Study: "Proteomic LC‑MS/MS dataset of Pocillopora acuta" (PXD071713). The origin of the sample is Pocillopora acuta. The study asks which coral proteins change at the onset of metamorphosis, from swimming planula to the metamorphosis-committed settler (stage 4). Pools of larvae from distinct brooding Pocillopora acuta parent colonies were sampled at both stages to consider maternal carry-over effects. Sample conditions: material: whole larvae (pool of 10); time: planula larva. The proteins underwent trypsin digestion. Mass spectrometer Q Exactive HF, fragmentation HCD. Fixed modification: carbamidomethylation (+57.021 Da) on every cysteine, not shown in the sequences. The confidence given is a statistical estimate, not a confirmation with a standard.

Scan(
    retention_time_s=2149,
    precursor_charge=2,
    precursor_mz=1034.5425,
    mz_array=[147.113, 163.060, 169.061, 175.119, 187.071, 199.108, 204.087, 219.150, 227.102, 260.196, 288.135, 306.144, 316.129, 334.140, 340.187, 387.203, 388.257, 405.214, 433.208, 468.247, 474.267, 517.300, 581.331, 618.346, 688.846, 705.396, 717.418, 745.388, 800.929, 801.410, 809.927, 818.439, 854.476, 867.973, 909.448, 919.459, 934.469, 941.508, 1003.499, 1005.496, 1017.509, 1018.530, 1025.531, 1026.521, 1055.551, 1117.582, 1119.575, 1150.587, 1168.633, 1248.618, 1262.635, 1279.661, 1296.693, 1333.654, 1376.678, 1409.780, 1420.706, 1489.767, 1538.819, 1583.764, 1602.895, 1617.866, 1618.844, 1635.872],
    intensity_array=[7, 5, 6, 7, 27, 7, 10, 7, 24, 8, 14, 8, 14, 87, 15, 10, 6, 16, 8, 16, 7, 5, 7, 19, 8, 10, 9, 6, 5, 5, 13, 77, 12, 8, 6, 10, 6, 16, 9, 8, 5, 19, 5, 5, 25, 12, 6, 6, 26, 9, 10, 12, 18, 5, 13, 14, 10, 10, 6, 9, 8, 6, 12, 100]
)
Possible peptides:
1. EGFVPELQLNSHVTEQLK	0.99
Mods: none | Error: +3.3 ppm | Matched intensity: 73% | Bonds covered: 16 of 17 | Observed mass: 2067.070 Da
Matched peaks:
y14 1635.872
b3 334.140
y14²⁺ 818.439
b2 187.071
y10 1168.633
y9 1055.551
internal PE 227.102
y5 618.346
y11 1296.693
y8 941.508
a4 405.214
internal PELQ 468.247
internal PEL 340.187
y12 1409.780
b3-H2O 316.129
y14-NH3²⁺ 809.927
y14-NH3 1618.844
y7 854.476
y11-NH3 1279.661
y12²⁺ 705.396
y6 717.418
y2 260.196
b4 433.208
y15²⁺ 867.973
a3 306.144
internal PE-CO 199.108
internal PELQL 581.331
y1 147.113
y13 1538.819
y14-H2O 1617.866
b2-H2O 169.061
y3 388.257
b12-H2O 1333.654
y4 517.300
prec-H2O²⁺ 1025.531